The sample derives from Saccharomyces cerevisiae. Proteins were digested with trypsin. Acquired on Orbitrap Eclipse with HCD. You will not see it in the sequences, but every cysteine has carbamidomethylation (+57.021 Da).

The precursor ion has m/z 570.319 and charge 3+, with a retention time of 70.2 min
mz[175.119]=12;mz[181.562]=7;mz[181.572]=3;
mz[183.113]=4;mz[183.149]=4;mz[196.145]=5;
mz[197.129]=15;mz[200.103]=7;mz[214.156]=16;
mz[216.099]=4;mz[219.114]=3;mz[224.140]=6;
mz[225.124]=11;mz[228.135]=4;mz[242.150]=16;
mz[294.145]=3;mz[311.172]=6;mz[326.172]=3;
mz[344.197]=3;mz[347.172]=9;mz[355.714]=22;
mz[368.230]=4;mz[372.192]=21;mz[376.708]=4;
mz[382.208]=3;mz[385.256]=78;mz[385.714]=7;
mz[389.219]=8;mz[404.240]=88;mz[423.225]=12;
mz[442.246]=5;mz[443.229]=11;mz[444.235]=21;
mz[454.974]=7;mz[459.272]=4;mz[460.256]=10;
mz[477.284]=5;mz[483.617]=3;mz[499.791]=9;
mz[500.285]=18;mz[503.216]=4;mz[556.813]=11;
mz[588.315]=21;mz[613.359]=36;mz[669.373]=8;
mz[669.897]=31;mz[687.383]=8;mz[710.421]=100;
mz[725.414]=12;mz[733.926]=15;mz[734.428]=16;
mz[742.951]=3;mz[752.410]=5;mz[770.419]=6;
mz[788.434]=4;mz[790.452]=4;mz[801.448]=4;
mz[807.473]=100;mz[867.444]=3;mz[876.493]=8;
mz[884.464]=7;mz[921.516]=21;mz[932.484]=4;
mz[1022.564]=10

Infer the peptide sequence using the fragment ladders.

The neutral mass of the precursor (m/z 570.319, 3+) is 1707.935 Da.

y-ion series, C-terminus onward, starting at 19.018 (water plus a proton):
y1 175.119: +156.101 = R
y3 385.256: +210.137 = a mass that would fit L/I + P
y4 500.285: +115.029 = D
y6 710.421: +210.136 = a mass that would fit L/I + P
y7 807.473: +97.052 = P
y8 921.516: +114.043 = N
y9 1022.564: +101.048 = T
The whole peptide (MH+) lies 686.38 above the last y ion, matching an open gap

b-ion ladder, read starting at the N-terminus, from a single proton (1.007):
b2 242.150: +241.143 = a mass that would fit L/I + Q
b3 389.219: +147.069 = F
b4 460.256: +71.037 = A
b5 588.315: +128.059 = Q
b6 687.383: +99.068 = V
b7 788.434: +101.051 = T

Putting the steps together: <241.143>FAQVTNP<210.136>D<210.137>R. This is not a full sequence.

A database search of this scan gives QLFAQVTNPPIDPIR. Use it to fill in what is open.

The gap of 241.143 is QL, calculated 241.143.
The gap of 210.136 is PI, calculated 210.137.
The gap of 210.137 is PI, calculated 210.137.
Its calculated mass is 1707.931 Da, and the precursor gives 1707.935.

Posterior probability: 99%
Identified fragments:
ion	m/z
y1	175.119
y3	385.256
y4	500.285
y6	710.421
y6^2	355.714
y7	807.473
y7^2	404.240
y8	921.516
y9	1022.564
b2	242.150
b3	389.219
b4	460.256
b5	588.315
b6	687.383
b7	788.434
y3-NH3	368.230
y7-NH3	790.452
b2-H2O	224.140
b2-NH3	225.124
b3-NH3	372.192
b4-H2O	442.246
b4-NH3	443.229
b6-H2O	669.373
b7-H2O	770.419
b8-H2O	884.464
a2	214.156
internal-AQ	200.103
internal-TN	216.099
internal-FA	219.114
internal-QV	228.135
internal-PID	326.172
internal-FAQ	347.172
internal-PPID	423.225